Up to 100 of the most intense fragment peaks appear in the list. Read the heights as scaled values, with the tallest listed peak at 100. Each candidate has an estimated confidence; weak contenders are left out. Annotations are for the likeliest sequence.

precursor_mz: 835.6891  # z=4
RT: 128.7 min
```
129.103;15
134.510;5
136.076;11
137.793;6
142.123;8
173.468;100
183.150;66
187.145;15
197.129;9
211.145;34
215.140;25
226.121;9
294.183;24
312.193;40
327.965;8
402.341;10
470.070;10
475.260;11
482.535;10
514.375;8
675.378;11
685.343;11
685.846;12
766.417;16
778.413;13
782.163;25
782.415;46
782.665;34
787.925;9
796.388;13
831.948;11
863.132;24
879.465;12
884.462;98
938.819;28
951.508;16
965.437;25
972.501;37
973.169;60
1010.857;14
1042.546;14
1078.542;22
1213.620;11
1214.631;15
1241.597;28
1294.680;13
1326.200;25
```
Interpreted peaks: imm(Y) = 136.08, a2 = 187.15, b2-H2O = 197.13, b2 = 215.14, b3-H2O = 294.18, b3 = 312.19, int. PITY = 475.26, y6 = 675.38, y11++ = 685.34, y11++ iso1 = 685.85, y28++++ = 782.16, y28++++ iso1 = 782.42, y28++++ iso2 = 782.67, y24+++ = 884.46, y25+++ = 938.82, y8 = 965.44, y26+++ = 972.50, y28+++ = 1042.55, y9 = 1078.54, y22++ = 1213.62, y10 = 1241.60, y24++ = 1326.20
Likeliest peptide: LTPITYPQGLAM(+15.99)AKEIGAVKYLEC(+58.01)SALTQR
Reliability: fairly confident
Mods: oxidation on M12 and carboxymethylation on C24 | Molecular formula: C148H243N37O46S2 | Bonds covered: 11 of 29 | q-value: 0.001 | Protein: Ras-related C3 botulinum toxin substrate 1 (RAC1, P63000) | Protein positions: 134-163 | Protein's organism: Homo sapiens | Neutral mass: 3338.727 Da | Residues the ladder does not order: L1-T2, P7-Q8, G9-V19, E23-C24, S25-R30

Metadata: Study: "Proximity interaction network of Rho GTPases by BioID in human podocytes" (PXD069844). Organism: Homo sapiens. Conditions of this sample: material: immortalized podocytes, streptavidin pulldown; treatment: BioID bait Rac1; genotype: wild type. The protease here was trypsin. The mass spectrometer was Orbitrap Fusion.